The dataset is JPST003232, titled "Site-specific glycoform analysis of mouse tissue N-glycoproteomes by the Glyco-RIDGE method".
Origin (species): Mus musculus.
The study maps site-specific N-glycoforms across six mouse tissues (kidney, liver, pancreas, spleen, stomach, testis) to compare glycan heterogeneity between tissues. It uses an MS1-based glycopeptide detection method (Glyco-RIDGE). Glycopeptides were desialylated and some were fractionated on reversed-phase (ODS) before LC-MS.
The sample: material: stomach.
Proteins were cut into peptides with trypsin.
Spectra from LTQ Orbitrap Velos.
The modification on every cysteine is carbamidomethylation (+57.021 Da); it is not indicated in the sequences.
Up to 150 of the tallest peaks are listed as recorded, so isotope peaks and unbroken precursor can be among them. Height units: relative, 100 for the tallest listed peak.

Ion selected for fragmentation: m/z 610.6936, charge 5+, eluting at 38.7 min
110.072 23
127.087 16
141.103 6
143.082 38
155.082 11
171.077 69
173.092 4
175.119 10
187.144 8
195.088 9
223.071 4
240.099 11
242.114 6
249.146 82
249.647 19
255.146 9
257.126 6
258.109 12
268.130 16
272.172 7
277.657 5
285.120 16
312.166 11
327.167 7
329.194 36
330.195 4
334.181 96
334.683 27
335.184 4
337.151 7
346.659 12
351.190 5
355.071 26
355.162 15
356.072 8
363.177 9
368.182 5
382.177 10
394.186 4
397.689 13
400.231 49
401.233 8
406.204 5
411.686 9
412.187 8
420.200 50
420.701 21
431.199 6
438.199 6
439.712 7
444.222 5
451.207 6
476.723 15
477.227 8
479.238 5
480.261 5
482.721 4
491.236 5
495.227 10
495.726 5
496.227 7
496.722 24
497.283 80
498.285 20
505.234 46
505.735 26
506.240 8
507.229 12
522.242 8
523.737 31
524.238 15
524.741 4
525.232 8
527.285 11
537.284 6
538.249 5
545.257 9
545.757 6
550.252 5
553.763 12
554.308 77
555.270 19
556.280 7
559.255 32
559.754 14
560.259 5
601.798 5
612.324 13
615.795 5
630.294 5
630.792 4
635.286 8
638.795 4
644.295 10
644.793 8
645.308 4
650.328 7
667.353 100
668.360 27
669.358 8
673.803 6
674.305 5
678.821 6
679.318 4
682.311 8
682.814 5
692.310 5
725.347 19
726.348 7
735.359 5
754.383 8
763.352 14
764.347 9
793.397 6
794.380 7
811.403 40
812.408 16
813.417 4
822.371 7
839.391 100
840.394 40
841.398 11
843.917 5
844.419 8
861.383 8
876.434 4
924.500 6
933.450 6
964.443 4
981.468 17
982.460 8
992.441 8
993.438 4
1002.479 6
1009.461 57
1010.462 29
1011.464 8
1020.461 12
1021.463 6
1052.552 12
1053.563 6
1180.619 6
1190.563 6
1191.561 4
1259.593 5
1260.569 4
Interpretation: GHRGFP(ox)GNP(ox)GPP(ox)GSP(ox)GAAGHQGAIGSP(ox)GPAGPR
Conf.: 0.70
Also possible: anything else - 0.30
Observed mass: 3048.432 Da
Annotated peaks: 110.07 is H immonium | 127.09 is int(GP-CO) | 143.08 is int(AA) | 155.08 is int(GP) | 171.08 is int(P(ox)G) | 175.12 is y1 | 195.09 is b2 | 240.10 is int(P(ox)GS-H2O) | 242.11 is int(P(ox)GA) | 249.15 is y5 2+ | 249.65 is y5 2+ 13C | 255.15 is y2-NH3 | 257.13 is int(QGA) | 258.11 is int(P(ox)GS) | 268.13 is int(P(ox)GP) | 272.17 is y2 | 277.66 is y6 2+ | 285.12 is int(P(ox)GN) | 312.17 is y3-NH3 | 329.19 is y3 | 330.20 is y3 13C | 334.18 is y7 2+ | 334.68 is y7 2+ 13C | 335.18 is y7 2+ 13C2 | 351.19 is b3 | 355.16 is int(PP(ox)GS) | 363.18 is b7 2+ | 394.19 is int(AGHQ) | 397.69 is y9-NH3 2+ | 400.23 is y4 | 401.23 is y4 13C | 406.20 is y9 2+ | 411.69 is b8-NH3 2+ | 412.19 is b8-NH3 2+ 13C | 420.20 is b8 2+ | 420.70 is b8 2+ 13C | 438.20 is int(P(ox)GPP(ox)G) | 476.72 is b9 2+ | 477.23 is b9 2+ 13C | 480.26 is y5-NH3 | 496.72 is b10-NH3 2+ | 497.28 is y5 | 498.29 is y5 13C | 505.23 is b10 2+ | 505.74 is b10 2+ 13C | 506.24 is b10 2+ 13C2 | 507.23 is int(P(ox)GAAGH) | 525.23 is int(P(ox)GPP(ox)GS) | 537.28 is y6-NH3 | 538.25 is b5-NH3 | 553.76 is b11 2+ | 554.31 is y6 | 559.26 is b18 3+ | 638.80 is b13 2+ | 667.35 is y7 | 668.36 is y7 13C | 669.36 is y7 13C2 | 673.80 is b14-NH3 2+ | 674.31 is b14-NH3 2+ 13C | 682.31 is b14 2+ | 682.81 is b14 2+ 13C | 725.35 is b7 | 726.35 is b7 13C | 754.38 is y8 | 793.40 is y9-H2O | 794.38 is y9-NH3 | 811.40 is y9 | 812.41 is y9 13C | 813.42 is y9 13C2 | 822.37 is b8-NH3 | 839.39 is b8 | 840.39 is b8 13C | 841.40 is b8 13C2 | 843.92 is y19 2+ | 844.42 is y19 2+ 13C | 924.50 is y10 | 981.47 is a10 | 992.44 is b10-NH3 | 993.44 is b10-NH3 13C | 1009.46 is b10 | 1010.46 is b10 13C | 1011.46 is b10 13C2 | 1052.55 is y12 | 1053.56 is y12 13C | 1180.62 is y13